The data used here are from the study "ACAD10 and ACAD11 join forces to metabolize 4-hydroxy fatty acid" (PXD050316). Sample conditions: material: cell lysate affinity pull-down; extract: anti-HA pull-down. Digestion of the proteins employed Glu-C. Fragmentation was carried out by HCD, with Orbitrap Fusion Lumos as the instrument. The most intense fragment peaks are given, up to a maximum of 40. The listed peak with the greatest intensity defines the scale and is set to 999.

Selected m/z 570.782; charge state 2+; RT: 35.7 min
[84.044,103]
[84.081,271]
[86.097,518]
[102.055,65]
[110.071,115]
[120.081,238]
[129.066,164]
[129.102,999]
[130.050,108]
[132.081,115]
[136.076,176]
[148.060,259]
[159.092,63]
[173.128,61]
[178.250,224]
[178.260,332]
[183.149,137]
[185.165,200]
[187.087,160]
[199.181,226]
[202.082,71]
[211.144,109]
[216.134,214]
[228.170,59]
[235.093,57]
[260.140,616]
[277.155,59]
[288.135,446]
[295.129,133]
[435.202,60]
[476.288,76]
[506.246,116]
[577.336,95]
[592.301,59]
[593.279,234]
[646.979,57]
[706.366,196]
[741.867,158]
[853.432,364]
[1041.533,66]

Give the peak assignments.
148.06,y1 +E
506.25,y4 +KTE
593.28,y5 +S
706.37,y6 +L
853.43,y7 +F
288.14,b2 +TW
435.20,b3 +F
130.05,y1-H2O
260.14,a2
216.13,internal SK
476.29,internal FLSK
84.04,imm E-H2O
84.08,imm K-NH3
86.10,imm L/I
102.06,imm E
120.08,imm F
159.09,imm W

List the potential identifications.
TWFLSKTEE, 0.99